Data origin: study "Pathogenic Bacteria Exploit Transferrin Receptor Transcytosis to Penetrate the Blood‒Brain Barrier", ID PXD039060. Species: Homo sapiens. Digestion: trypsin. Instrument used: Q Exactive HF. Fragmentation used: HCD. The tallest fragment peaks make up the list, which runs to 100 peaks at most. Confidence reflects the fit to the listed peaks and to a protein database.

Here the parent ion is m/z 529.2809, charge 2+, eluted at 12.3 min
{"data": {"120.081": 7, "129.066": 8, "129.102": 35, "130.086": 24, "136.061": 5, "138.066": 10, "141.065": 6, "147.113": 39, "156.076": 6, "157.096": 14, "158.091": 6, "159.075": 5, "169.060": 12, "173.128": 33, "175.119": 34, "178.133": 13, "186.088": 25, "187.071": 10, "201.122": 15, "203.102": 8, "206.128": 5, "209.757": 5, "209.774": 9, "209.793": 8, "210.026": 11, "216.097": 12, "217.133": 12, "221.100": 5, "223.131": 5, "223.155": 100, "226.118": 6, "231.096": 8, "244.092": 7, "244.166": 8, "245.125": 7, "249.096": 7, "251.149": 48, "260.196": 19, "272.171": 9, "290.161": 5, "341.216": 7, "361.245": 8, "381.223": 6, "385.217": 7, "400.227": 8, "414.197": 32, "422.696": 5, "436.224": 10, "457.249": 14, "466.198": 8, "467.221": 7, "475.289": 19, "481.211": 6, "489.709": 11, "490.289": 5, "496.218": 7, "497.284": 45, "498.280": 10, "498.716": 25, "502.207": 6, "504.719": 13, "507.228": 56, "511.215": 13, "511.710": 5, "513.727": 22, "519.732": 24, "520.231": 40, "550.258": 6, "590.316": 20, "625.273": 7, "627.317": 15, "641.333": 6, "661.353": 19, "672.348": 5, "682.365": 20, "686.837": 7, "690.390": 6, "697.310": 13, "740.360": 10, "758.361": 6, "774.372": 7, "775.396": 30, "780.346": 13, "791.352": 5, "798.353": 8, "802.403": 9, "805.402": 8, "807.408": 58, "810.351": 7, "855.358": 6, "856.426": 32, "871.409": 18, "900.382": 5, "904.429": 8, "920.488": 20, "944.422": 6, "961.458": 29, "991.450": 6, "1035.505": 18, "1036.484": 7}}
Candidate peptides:
#1 HISETETLK [0.99]
Mods: none; Calculated mass: 1056.5451 Da; Mass error: +2.0 ppm; Backbone bonds with an ion: 7 of 8
Labelled peaks: 129.102 [y1-H2O] | 130.086 [y1-NH3] | 147.113 [y1] | 223.155 [a2] | 251.149 [b2] | 260.196 [y2] | 361.245 [y3] | 467.221 [b4] | 490.289 [y4] | 550.258 [b5-H2O] | 697.310 [b6] | 780.346 [b7-H2O] | 798.353 [b7] | 807.408 [y7] | 920.488 [y8]